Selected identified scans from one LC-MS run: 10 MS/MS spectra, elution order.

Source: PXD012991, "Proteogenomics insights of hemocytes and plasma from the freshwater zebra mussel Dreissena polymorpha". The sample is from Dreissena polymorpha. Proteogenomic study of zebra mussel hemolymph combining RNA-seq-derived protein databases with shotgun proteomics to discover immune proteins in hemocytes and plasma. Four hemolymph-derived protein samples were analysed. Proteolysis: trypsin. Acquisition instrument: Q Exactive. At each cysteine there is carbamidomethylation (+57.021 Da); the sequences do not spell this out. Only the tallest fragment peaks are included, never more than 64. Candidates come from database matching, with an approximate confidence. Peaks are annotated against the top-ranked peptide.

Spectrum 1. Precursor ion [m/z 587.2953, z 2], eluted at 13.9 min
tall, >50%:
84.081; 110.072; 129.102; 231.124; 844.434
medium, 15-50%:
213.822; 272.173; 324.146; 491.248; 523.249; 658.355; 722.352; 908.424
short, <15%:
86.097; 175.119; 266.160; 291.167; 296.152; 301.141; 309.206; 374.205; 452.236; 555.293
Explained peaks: y3 +GSK at 291.167, y8 at 722.352, y9 +W at 908.424, y10++ +H at 523.249, b2 +KH at 266.160, b3 +W at 452.236, y1-H2O at 129.102, y4-CH4SO at 374.205, y8-CH4SO at 658.355, y9-CH4SO at 844.434, b4-H2O at 491.248, parent-CH4SO++ at 555.293, K-NH3 immonium at 84.081, L/I immonium at 86.097, H immonium at 110.072
Likeliest peptide: KHWGGGIM[Oxidation]GSK
Certainty: 90%

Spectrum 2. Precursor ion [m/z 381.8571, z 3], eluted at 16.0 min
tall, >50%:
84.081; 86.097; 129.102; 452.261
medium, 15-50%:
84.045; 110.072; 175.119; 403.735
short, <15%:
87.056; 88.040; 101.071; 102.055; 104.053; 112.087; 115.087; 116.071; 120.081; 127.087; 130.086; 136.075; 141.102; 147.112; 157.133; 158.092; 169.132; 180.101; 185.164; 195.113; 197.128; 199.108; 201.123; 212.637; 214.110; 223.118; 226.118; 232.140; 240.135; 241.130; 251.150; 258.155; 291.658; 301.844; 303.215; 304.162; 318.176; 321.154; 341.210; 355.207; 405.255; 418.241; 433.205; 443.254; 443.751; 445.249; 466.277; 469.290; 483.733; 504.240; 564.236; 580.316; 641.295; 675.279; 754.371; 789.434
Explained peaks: y1 +R at 175.119, y2 +E at 304.162, y3 +E at 433.205, y4 +M at 564.236, b2 +TR at 258.155, b3 +P at 355.207, b4 +P at 452.261, b5 +Q at 580.316, y1-NH3 at 158.092, y5-NH3 at 675.279, b2-NH3 at 241.130, E-H2O immonium at 84.045, Q immonium at 101.071, E immonium at 102.055, M immonium at 104.053, R-NH3 immonium at 112.087
Likeliest peptide: TRPPQMEER
Certainty: 99%

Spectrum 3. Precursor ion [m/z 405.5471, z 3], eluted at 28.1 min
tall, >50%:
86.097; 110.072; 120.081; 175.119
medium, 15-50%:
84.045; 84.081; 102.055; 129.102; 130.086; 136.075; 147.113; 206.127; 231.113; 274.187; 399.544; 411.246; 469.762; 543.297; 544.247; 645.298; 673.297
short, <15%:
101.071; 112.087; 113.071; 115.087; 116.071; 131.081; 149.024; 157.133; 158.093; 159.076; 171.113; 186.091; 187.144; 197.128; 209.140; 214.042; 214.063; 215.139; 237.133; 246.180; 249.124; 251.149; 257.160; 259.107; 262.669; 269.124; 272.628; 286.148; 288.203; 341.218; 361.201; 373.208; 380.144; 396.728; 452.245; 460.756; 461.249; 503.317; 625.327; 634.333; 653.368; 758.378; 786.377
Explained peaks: y1 +R at 175.119, y2 +V at 274.187, y3 +H at 411.246, y3++ at 206.127, y4++ +L at 262.669, y5 +E at 653.368, y7++ +ER at 469.762, y8++ +F at 543.297, y1-NH3 at 158.093, y2-NH3 at 257.160, y6-NH3++ at 396.728, y7-H2O++ at 460.756, y7-NH3++ at 461.249, b2-H2O at 259.107, b4-H2O at 544.247, b4-H2O++ at 272.628, b5-H2O at 673.297, b6-H2O at 786.377, a1 at 102.055, a2 at 249.124, parent-H2O+++ at 399.544, HV-CO internal at 209.140, HV internal at 237.133, LH internal at 251.149, E-H2O immonium at 84.045, L/I immonium at 86.097, H immonium at 110.072, R-NH3 immonium at 112.087, F immonium at 120.081
Likeliest peptide: EFERELHVR
Certainty: 99%

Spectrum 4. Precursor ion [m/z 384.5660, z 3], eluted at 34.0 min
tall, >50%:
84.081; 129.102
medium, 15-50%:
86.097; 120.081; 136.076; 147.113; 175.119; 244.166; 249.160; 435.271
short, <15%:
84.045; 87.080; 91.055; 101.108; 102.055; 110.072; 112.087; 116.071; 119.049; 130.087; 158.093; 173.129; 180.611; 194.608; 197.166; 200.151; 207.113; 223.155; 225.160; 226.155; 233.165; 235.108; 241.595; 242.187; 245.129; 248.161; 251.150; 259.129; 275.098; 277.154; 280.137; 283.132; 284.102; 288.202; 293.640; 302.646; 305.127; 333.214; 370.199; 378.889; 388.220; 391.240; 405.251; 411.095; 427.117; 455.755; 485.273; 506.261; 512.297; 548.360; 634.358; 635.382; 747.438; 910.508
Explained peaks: y1 +K at 147.113, y2 +P at 244.166, y3 +F at 391.240, y4 +D at 506.261, y5 +K at 634.358, y6 +I at 747.438, y7 +Y at 910.508, y7++ at 455.755, y8++ +L at 512.297, b2 +KL at 242.187, b3 +Y at 405.251, y1-H2O at 129.102, y1-NH3 at 130.087, y2-H2O at 226.155, b2-NH3 at 225.160, b3-NH3 at 388.220, a1 at 101.108, parent-NH3+++ at 378.889, K-NH3 immonium at 84.081, L/I immonium at 86.097, F immonium at 120.081, Y immonium at 136.076
Likeliest peptide: KLYIKDFPK
Certainty: 99%

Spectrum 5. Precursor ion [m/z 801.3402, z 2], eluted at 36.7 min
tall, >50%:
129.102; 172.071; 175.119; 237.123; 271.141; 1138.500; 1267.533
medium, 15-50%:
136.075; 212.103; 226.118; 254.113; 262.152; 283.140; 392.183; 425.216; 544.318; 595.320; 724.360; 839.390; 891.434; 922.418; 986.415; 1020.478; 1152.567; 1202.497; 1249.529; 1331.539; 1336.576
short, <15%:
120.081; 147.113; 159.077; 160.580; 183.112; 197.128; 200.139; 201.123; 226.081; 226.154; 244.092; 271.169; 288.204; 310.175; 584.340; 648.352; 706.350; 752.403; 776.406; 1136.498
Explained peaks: y1 +R at 175.119, y2 +S at 262.152, y3 +Y at 425.216, y5 +GL at 595.320, y6 +E at 724.360, y7 +D at 839.390, y8 +M[Oxidation] at 986.415, y10 +SE at 1202.497, y11 +E at 1331.539, b2 +NG at 172.071, b3 +V at 271.141, y6-H2O at 706.350, y10-CH4SO at 1138.500, b3-NH3 at 254.113, Y immonium at 136.075
Likeliest peptide: NGVESEM[Oxidation]DEGLYSR
Certainty: 99%

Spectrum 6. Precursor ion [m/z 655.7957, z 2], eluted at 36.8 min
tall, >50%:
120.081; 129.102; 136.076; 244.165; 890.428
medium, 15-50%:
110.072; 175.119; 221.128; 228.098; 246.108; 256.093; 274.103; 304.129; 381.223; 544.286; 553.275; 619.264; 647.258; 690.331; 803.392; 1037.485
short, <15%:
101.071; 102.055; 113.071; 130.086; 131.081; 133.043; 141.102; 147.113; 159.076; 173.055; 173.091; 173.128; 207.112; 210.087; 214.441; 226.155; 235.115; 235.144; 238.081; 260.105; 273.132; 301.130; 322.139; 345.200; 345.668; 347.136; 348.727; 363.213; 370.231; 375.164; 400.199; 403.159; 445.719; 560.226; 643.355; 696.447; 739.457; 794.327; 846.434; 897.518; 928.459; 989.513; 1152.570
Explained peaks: y1 +K at 147.113, y2 +P at 244.165, y3 +H at 381.223, y4 +Y at 544.286, y5 +V at 643.355, y6 +C at 803.392, y8 +FS at 1037.485, b2 +DG at 173.055, b3 +T at 274.103, y1-H2O at 129.102, y1-NH3 at 130.086, y2-H2O at 226.155, y3-H2O at 363.213, b3-H2O at 256.093, b4-H2O at 403.159, a3 at 246.108, CV internal at 260.105, YH-CO internal at 273.132, YH internal at 301.130, SCV internal at 347.136, VYH internal at 400.199, CVYH internal at 560.226, H immonium at 110.072, F immonium at 120.081, C(cam) immonium at 133.043, Y immonium at 136.076
Likeliest peptide: DGTFSCVYHPK
Certainty: 99%
Likely co-fragmented peptide: GTYVSIHSSGFR (2+), giving b2 at 159.076, y1 at 175.119, b3 at 322.139, y5 at 553.275, y6 at 690.331, y9 at 989.513, y10 at 1152.570

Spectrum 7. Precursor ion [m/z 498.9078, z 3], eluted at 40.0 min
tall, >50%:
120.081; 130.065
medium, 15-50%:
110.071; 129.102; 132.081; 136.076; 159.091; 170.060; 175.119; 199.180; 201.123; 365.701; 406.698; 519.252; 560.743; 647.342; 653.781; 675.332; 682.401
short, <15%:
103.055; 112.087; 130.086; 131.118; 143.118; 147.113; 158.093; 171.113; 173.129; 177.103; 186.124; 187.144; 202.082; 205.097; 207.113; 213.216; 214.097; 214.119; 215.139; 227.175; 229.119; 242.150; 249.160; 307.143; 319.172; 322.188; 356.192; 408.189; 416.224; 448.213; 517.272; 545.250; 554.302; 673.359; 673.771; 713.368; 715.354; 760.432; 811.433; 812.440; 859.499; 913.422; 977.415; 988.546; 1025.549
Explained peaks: y1 +K at 147.113, y2 +C at 307.143, y3 +T at 408.189, y4 +H at 545.250, y6 +GL at 715.354, y8 +DM[Oxidation] at 977.415, b2 +LG at 171.113, y1-H2O at 129.102, y1-NH3 at 130.086, y8-CH4SO at 913.422, a2 at 143.118, H immonium at 110.071, Y immonium at 136.076
Likeliest peptide: LGIYADM[Oxidation]GLHTCK
Certainty: 99%

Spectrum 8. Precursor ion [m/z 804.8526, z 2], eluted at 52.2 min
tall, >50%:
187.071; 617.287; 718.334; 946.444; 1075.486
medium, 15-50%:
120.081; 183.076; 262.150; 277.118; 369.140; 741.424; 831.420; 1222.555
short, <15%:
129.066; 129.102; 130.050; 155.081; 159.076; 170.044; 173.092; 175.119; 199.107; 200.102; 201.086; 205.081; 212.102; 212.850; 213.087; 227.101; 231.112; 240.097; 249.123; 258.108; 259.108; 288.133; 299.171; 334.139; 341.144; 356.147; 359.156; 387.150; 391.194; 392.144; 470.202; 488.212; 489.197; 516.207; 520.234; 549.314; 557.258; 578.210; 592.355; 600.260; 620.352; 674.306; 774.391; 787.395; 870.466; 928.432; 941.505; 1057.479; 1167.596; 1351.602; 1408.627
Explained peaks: y1 +R at 175.119, y2 +S at 262.150, y3 +E at 391.194, y4 +E at 520.234, y5 +P at 617.287, y6 +T at 718.334, y7 +L at 831.420, y8 +D at 946.444, y9 +E at 1075.486, y10 +F at 1222.555, y11 +E at 1351.602, y12 +G at 1408.627, b2 +EA at 201.086, b3 +G at 258.108, b4 +E at 387.150, y5-NH3 at 600.260, y8-H2O at 928.432, y9-H2O at 1057.479, b2-H2O at 183.076, b3-H2O at 240.097, b4-H2O at 369.140, b5-H2O at 516.207, a2 at 173.092, a4 at 359.156, AG internal at 129.066, GE-CO internal at 159.076, GE internal at 187.071, TP internal at 199.107, PE internal at 227.101, EF-CO internal at 249.123, EF-H2O internal at 259.108, EF internal at 277.118, GEF internal at 334.139, PEE internal at 356.147, FED internal at 392.144, F immonium at 120.081
Likeliest peptide: EAGEFEDLTPEESR
Certainty: 99%
Likely co-fragmented peptide: AQVIHAPGEEPDPEAEPQELVR (3+), giving b2 at 200.102, b3 at 299.171, b5 at 549.314, b6 at 620.352, y6 at 741.424, y7 at 870.466, y8 at 941.505, y10 at 1167.596

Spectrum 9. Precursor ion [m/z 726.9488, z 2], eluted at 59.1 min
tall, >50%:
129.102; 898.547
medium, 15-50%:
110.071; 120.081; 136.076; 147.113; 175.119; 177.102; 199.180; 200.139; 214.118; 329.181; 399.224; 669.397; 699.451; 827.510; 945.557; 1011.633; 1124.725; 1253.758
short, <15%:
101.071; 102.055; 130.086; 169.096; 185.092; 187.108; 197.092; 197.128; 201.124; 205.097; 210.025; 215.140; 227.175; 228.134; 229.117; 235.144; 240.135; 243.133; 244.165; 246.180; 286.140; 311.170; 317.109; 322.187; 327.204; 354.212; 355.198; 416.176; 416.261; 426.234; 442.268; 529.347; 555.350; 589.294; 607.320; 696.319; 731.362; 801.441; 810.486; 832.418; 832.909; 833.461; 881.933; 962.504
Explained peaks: y1 +R at 175.119, y3 +LQ at 416.261, y4 +L at 529.347, y6 +GL at 699.451, y7 +Q at 827.510, y8 +A at 898.547, y9 +L at 1011.633, y10 +L at 1124.725, y11 +E at 1253.758, b2 +AK at 200.139, b3 +E at 329.181, b4 +L at 442.268, b5 +L at 555.350, y7-NH3 at 810.486, b3-H2O at 311.170, Q immonium at 101.071, E immonium at 102.055
Likeliest peptide: AKELLAQGLLLQR
Certainty: 99%

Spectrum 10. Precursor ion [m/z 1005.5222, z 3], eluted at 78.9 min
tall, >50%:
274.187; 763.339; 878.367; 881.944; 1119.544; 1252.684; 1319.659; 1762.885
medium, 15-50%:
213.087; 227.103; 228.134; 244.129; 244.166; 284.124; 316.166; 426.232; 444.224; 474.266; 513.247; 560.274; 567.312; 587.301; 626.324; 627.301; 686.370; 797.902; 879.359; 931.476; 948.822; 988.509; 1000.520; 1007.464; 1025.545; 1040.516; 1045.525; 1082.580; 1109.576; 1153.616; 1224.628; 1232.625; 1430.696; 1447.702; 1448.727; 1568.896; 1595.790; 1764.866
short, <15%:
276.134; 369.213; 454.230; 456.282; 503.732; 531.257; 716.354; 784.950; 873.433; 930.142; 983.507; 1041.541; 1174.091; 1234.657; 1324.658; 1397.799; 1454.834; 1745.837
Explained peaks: y2 +VR at 274.187, y4 +AE at 474.266, y6 +CE at 763.339, y7 +D at 878.367, y8++ +K at 503.732, y9 +L at 1119.544, y9++ at 560.274, y10 +L at 1232.625, y11 +S at 1319.659, y12 +Q at 1447.702, y13++ +F at 797.902, y15 +PA at 1762.885, y15++ at 881.944, y16++ +V at 931.476, y18++ +DL at 1045.525, y19++ +K at 1109.576, y20++ +E at 1174.091, y21++ +T at 1224.628, y25+++ at 948.822, b3 +AVG at 228.134, b5 +PE at 454.230, b6 +I at 567.312, b10 at 1040.516, b11 +L at 1153.616, b12 +V at 1252.684, y12-NH3 at 1430.696, y15-NH3 at 1745.837, y15-NH3++ at 873.433, b12-H2O at 1234.657, a5 at 426.232, PE internal at 227.103, KD internal at 244.129, FQ internal at 276.134, GPE internal at 284.124, PAF internal at 316.166, PAFQ internal at 444.224, KDLV internal at 456.282, PAFQS internal at 531.257
Likeliest peptide: AVGPEITEKDLVPAFQSLLKDCEAEVR
Certainty: 99%